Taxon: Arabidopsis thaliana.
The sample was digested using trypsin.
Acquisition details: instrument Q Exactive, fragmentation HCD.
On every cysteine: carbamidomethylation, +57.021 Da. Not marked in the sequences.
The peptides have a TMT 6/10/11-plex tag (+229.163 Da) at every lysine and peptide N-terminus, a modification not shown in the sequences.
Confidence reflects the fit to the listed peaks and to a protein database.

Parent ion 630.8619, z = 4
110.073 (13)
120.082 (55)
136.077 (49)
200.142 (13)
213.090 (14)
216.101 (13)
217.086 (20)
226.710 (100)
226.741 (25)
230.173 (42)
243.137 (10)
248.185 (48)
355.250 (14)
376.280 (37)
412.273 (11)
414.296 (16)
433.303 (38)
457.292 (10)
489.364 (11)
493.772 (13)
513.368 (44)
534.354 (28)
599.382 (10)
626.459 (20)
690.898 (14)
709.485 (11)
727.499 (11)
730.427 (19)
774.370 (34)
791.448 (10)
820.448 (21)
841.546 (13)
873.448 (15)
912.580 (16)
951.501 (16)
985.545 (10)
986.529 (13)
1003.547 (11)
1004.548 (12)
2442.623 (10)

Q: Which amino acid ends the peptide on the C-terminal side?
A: K, lysine.

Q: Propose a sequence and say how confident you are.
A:
1) ALVITNAISEYLPDEQTGK (confidence 99%)

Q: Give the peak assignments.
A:
- 136.077: immonium Y
- 513.368: b3
- 230.173: tag ion
- 433.303: y2
- 376.280: y1
- 534.354: y3
- 626.459: b4
- 414.296: b2
- 912.580: b7
- 986.529: y7-NH3
- 841.546: b6
- 1004.548: y16++
- 727.499: b5
- 709.485: b5-H2O
- 1003.547: y7
- 985.545: y7-H2O
- 791.448: y5

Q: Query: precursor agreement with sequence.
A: The mass error is +11.7 ppm, as the calculated m/z is 630.8545.

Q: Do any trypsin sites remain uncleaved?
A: No missed cleavages.

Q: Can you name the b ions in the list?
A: b2, b3, b4, b5, b6 and b7.

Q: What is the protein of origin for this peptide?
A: ATP-dependent zinc metalloprotease FTSH 11, chloroplastic/mitochondrial (FTSH11, Q9FGM0), residues 230 to 248; it is shared, with other genes numbering 2.